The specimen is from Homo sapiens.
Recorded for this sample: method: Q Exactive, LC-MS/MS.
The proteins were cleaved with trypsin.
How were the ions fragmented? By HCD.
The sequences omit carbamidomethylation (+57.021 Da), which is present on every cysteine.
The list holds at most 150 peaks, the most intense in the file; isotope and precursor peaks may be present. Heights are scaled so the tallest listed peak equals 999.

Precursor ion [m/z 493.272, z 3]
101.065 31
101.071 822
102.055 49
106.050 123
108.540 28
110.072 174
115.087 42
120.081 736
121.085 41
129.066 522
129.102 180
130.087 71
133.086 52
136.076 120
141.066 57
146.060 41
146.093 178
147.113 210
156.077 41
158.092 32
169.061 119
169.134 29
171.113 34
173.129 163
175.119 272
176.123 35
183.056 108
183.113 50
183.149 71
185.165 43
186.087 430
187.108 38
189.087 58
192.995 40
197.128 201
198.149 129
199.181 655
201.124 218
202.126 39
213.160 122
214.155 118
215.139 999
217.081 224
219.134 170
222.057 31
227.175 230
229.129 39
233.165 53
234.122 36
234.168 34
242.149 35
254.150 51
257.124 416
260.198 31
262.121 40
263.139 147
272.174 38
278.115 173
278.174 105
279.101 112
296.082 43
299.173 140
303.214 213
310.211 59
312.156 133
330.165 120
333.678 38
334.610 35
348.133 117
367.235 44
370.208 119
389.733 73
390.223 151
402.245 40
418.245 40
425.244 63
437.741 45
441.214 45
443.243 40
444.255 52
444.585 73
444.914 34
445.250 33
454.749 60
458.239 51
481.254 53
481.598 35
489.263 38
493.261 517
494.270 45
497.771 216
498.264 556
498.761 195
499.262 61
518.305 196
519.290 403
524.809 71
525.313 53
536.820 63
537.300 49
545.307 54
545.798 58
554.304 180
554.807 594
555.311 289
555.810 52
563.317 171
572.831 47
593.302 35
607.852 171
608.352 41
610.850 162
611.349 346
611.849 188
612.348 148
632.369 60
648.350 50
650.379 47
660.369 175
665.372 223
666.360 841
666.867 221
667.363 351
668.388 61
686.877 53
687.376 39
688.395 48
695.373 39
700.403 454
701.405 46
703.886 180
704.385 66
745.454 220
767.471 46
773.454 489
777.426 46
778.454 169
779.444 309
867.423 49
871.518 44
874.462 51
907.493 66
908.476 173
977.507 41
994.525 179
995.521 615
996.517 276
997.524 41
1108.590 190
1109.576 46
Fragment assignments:
147.11: y1
303.21: y2
418.25: y3
519.29: y4
666.36: y5
333.68: y5^2
779.44: y6
390.22: y6^2
908.48: y7
454.75: y7^2
995.52: y8
498.26: y8^2
1108.59: y9
554.81: y9^2
611.35: y10^2
703.89: y12^2
129.07: b2
257.12: b3
370.21: b4
129.10: y1-18
130.09: y1-17
648.35: y5-18
977.51: y8-18
489.26: y8-18^2
545.80: y9-18^2
695.37: y12-17^2
101.07: a2
229.13: a3
158.09: internal GQ-28
173.13: internal LS-28
183.11: internal LS-18
186.09: internal GQ
189.09: internal SE-28
199.18: internal LL-28
201.12: internal LS
214.16: internal QL-28
217.08: internal SE
227.18: internal LL
242.15: internal QL
299.17: internal GQL
312.16: internal LSE-18
330.17: internal LSE
102.06: Imm-E
120.08: Imm-F
121.09: Imm-F+i
202.13: internal LS+i
498.76: y8^2+i
499.26: y8^2+2i
555.31: y9^2+i
555.81: y9^2+2i
611.85: y10^2+i
612.35: y10^2+2i
667.36: y5+i
704.39: y12^2+i
996.52: y8+i
997.52: y8+2i
Peptide candidates:
1. AGQLLSELFTN[+0.9840]RK [99%]
Calculated mass: 1476.7936 Da | Share of listed intensity explained: 55% | Cleavages seen: 12 of 12 | Precursor neutral mass: 1476.794 Da | Residues the ladder does not order: none